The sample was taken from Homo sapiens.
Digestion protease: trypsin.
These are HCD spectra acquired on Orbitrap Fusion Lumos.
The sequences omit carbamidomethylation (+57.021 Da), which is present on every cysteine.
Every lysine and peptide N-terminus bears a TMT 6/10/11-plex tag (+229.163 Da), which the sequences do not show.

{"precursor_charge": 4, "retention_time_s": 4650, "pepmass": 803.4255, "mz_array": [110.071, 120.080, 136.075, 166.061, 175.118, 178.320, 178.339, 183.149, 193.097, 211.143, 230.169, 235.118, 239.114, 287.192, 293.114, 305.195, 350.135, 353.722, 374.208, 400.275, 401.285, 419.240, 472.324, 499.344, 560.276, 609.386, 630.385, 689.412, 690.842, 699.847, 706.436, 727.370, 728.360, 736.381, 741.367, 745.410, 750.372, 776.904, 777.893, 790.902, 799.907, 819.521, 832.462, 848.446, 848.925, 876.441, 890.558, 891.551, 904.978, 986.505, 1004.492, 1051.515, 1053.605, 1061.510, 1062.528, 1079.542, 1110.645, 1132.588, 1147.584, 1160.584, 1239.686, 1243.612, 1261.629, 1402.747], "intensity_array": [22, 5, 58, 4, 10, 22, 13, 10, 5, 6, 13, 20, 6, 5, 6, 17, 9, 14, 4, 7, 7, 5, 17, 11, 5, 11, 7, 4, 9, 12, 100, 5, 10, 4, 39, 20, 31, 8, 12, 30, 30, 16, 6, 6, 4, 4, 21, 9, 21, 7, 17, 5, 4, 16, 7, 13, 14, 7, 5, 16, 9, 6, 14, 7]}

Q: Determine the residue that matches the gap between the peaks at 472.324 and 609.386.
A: The match is histidine (H): gap 137.062, residue mass 137.059.

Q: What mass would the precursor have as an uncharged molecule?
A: 3209.673 Da. Working: subtract the proton mass 1.00728 from the m/z, then multiply by 4.

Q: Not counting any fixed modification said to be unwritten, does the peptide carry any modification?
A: No, none.

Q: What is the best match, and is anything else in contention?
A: GIVMDSGDGVTHTVPIYEGYALPHAILR
Confidence: very strong, 99%

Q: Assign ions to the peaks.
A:
- 706.436: y(6)
- 136.075: imm. Y
- 741.367: b(13)-H2O^2
- 750.372: b(13)^2
- 790.902: b(14)-H2O^2
- 799.907: b(14)^2
- 110.071: imm. H
- 890.558: y(8)
- 904.978: b(16)^2
- 235.118: internal-PH
- 745.410: b(5)
- 305.195: y(5)^2
- 472.324: y(4)
- 1004.492: b(8)
- 819.521: y(7)
- 1160.584: b(10)
- 1061.510: b(9)
- 353.722: y(6)^2
- 1261.629: b(11)
- 1110.645: y(10)
- 1079.542: b(19)^2
- 230.169: whole tag
- 699.847: b(12)^2
- 609.386: y(5)
- 499.344: b(3)
- 183.149: internal-PI-CO
- 175.118: y(1)
- 690.842: b(12)-H2O^2
- 1239.686: y(11)
- 350.135: internal-YEG
- 986.505: b(17)^2
- 400.275: b(2)
- 630.385: b(4)
- 1132.588: a(10)
- 1402.747: y(12)
- 401.285: y(3)
- 293.114: internal-YE
- 211.143: internal-PI
- 1243.612: b(11)-H2O
- 239.114: internal-TH
- 419.240: internal-ALPH
- 287.192: b(1)
- 560.276: internal-PIYEG
- 689.412: y(6)-NH3
- 374.208: internal-PIY

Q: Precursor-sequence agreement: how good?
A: Theory gives m/z 803.4259; the error is then -0.5 ppm.